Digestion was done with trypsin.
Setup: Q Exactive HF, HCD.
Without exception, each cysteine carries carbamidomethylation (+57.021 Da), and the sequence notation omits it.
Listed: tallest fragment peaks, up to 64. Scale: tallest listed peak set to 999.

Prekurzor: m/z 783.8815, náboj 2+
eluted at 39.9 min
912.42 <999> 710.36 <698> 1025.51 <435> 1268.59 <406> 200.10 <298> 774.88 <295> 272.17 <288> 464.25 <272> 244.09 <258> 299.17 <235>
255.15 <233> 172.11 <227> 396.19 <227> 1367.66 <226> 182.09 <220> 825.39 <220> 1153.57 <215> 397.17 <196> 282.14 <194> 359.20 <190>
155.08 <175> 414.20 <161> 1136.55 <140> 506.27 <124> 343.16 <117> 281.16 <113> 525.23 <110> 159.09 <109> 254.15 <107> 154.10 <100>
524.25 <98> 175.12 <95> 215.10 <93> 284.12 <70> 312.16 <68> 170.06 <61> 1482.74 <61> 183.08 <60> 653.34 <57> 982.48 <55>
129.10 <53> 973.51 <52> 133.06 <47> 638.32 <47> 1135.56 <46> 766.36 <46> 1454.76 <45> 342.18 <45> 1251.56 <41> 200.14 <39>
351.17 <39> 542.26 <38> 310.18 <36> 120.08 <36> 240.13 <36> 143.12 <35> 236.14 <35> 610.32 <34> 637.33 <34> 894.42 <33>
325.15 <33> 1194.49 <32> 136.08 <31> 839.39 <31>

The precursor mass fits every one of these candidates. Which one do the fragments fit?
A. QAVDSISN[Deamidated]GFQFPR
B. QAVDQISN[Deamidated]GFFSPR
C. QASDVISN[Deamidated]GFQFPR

B, i.e. QAVDQISN[Deamidated]GFFSPR.

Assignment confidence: confident
Explained peaks: 175.12 -> y1 | 272.17 -> y2 | 359.20 -> y3 | 506.27 -> y4 | 653.34 -> y5 | 710.36 -> y6 | 825.39 -> y7 | 912.42 -> y8 | 1025.51 -> y9 | 1153.57 -> y10 | 1268.59 -> y11 | 1367.66 -> y12 | 200.10 -> b2 | 299.17 -> b3 | 414.20 -> b4 | 542.26 -> b5 | 255.15 -> y2-NH3 | 342.18 -> y3-NH3 | 894.42 -> y8-H2O | 1135.56 -> y10-H2O | 1136.55 -> y10-NH3 | 1251.56 -> y11-NH3 | 182.09 -> b2-H2O | 183.08 -> b2-NH3 | 281.16 -> b3-H2O | 282.14 -> b3-NH3 | 396.19 -> b4-H2O | 397.17 -> b4-NH3 | 524.25 -> b5-H2O | 525.23 -> b5-NH3 | 637.33 -> b6-H2O | 638.32 -> b6-NH3 | 839.39 -> b8-H2O | 172.11 -> a2 | 774.88 -> prec-H2O++ | 215.10 -> VD internal | 244.09 -> DQ internal | 343.16 -> VDQ internal | 120.08 -> F immonium